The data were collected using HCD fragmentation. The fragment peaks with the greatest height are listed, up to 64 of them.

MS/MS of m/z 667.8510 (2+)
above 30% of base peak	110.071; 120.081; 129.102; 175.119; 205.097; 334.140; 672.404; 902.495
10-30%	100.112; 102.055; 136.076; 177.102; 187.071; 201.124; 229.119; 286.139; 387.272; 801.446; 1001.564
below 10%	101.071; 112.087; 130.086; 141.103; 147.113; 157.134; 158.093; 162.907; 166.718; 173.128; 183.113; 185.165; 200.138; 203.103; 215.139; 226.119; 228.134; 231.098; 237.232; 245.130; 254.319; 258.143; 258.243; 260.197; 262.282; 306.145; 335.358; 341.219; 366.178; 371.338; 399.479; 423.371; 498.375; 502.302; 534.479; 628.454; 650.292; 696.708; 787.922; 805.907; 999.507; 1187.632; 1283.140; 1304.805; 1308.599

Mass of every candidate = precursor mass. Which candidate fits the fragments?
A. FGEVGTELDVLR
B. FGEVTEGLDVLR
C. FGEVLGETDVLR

It is B, FGEVTEGLDVLR. Matched b and y ions per candidate: 8 for A, 10 for B and 8 for C.

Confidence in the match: 99%
Peak identities:
- y1+ +R, 175.119
- y3+ +VL, 387.272
- y4+ +D, 502.302
- y6+ +GL, 672.404
- y7+ +E, 801.446
- y8+ +T, 902.495
- y9+ +V, 1001.564
- y11+ +GE, 1187.632
- b2+ +FG, 205.097
- b3+ +E, 334.140
- y1-NH3+, 158.093
- a2+, 177.102
- a3+, 306.145
- int. VT-CO, 173.128
- int. VT-H2O, 183.113
- int. GE, 187.071
- int. VT, 201.124
- int. TE-CO, 203.103
- int. EV, 229.119
- int. TE, 231.098
- int. GEV, 286.139
- imm(E), 102.055
- imm(R-NH3), 112.087
- imm(F), 120.081